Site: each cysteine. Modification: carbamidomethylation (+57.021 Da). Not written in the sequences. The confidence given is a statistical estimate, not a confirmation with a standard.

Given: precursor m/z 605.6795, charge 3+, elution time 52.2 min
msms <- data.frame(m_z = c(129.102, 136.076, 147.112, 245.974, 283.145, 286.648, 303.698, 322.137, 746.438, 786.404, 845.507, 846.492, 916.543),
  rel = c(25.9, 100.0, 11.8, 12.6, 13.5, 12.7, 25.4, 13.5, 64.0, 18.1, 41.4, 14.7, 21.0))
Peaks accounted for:
147.11 → y1 +K
746.44 → y7
845.51 → y8 +V
916.54 → y9 +A
786.40 → b7
129.10 → y1-H2O
Likeliest peptide: TNKVEDVLAVGDKVTVK
Confidence: good, 90%
Lower-ranked matches: none close
Elemental formula: C79H139N21O27; Theoretical neutral mass: 1814.0149 Da; Error: +1.0 ppm; Explained intensity: 49%; Bond coverage: 5 of 16; Protein match: Polyribonucleotide nucleotidyltransferase (pnp, Q8DWB2); Location: 662-678; Species: Streptococcus mutans; Measured neutral mass: 1814.017 Da

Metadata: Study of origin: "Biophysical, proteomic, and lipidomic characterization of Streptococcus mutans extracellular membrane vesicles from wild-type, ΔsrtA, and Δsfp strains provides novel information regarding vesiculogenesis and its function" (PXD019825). In terms of species, the sample is from Streptococcus mutans serotype C. The sample: material: cytoplasmic membrane; medium: Terleckyj defined medium; genotype: sfp deletion. The enzyme used for digestion was trypsin. Instrument for these spectra: Q Exactive HF.